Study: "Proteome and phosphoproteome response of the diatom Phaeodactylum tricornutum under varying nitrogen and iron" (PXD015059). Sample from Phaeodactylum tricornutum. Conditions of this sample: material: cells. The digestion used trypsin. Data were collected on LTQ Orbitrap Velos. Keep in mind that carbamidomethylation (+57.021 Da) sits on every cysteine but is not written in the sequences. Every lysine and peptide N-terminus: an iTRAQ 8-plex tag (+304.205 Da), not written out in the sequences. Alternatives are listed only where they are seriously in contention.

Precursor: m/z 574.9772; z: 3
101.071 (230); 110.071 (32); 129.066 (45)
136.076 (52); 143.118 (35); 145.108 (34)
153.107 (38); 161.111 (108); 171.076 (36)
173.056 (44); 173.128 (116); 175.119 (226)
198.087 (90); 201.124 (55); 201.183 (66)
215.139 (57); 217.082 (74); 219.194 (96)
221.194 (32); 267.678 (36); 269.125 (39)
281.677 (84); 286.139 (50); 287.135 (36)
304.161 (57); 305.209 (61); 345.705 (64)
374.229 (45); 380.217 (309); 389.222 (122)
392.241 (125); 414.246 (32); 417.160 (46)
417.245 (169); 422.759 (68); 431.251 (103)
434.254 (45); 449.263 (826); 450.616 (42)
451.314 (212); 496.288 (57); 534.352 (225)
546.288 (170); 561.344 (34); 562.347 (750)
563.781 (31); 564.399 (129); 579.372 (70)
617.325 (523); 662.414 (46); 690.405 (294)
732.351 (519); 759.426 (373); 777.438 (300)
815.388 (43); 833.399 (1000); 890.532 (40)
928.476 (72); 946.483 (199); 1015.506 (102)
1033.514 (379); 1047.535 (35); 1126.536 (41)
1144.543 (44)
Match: SGLQSLTDAELER
Confidence: near certain
Modifications: only the fixed ones
Formula: C65[13C]7H123N20[15N]O27
Precursor error: -0.3 ppm
Matched intensity: 76%
Bonds covered: 12 of 12
Source protein: 2-oxo-4-hydroxy-4-carboxy-5-ureidoimidazoline decarboxylase (PTTT1_LOCUS35469, A0A8J9T0Z6)
Observed mass: 1721.910 Da
Stretches of unproven order: none
Assigned peaks: imm Q at 101.071, internal SL-CO at 173.128, y1 at 175.119, internal SL at 201.124, internal LT at 215.139, internal TD at 217.082, y2-NH3 at 287.135, y2 at 304.161, b1 at 392.241, internal TDAE at 417.160, y3 at 417.245, b2-H2O at 431.251, b2 at 449.263, a3 at 534.352, y4 at 546.288, b3 at 562.347, y5 at 617.325, a4 at 662.414, b4 at 690.405, y6 at 732.351, b5-H2O at 759.426, b5 at 777.438, y7-H2O at 815.388, y7 at 833.399, b6 at 890.532, y8-H2O at 928.476, y8 at 946.483, y9-H2O at 1015.506, y9 at 1033.514, y10-NH3 at 1144.543